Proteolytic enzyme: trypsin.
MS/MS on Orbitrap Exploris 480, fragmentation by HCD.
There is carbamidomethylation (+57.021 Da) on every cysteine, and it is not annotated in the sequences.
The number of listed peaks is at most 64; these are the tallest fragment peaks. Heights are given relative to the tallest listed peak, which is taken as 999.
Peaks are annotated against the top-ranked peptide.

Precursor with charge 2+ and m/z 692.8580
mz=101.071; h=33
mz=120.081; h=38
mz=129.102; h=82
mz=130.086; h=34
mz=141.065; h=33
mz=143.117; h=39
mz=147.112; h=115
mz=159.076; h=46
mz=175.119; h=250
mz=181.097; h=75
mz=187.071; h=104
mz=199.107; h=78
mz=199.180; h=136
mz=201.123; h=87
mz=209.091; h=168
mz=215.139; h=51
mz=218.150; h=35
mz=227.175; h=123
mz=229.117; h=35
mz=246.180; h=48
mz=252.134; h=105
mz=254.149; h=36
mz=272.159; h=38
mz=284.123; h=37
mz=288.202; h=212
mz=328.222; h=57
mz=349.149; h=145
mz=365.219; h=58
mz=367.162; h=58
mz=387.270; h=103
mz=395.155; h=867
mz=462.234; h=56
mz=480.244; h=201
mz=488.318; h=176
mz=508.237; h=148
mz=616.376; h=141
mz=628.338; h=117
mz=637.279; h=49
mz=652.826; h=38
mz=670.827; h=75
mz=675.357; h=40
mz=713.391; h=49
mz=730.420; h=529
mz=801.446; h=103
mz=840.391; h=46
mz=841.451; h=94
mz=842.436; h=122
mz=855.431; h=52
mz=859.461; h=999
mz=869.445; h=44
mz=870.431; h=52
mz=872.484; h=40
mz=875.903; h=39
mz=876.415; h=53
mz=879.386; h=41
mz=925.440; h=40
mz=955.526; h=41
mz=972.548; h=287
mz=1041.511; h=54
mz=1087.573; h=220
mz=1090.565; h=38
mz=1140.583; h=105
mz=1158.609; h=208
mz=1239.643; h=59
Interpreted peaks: 859.461 -> y7+, 395.155 -> b4-H2O+, 730.420 -> y6+, 972.548 -> y8+, 175.119 -> y1+, 1087.573 -> y9+, 288.202 -> y2+, 1158.609 -> y10+, 488.318 -> y4+, 209.091 -> b2-H2O+, 508.237 -> b5-H2O+, 616.376 -> y5+, 842.436 -> y7-NH3+, 628.338 -> y11++, 187.071 -> int AD, 387.270 -> y3+, 841.451 -> y7-H2O+, 201.123 -> int TV, 199.107 -> a2+, 637.279 -> b6-H2O+, 713.391 -> y6-NH3+, 159.076 -> int AD-CO, 955.526 -> y8-NH3+, 879.386 -> b8-H2O+, 284.123 -> int PAD, 229.117 -> int DI, 101.071 -> immonium Q
Suggested sequence: EPADIENQTVIR
Match confidence: confident, 99%
Mods: none
Chemical formula: C58H97N17O22
Calculated mass: 1383.6994 Da
Precursor error: +1.5 ppm
Bonds covered: 11 of 11
Observed mass: 1383.701 Da
Order taken from the database: none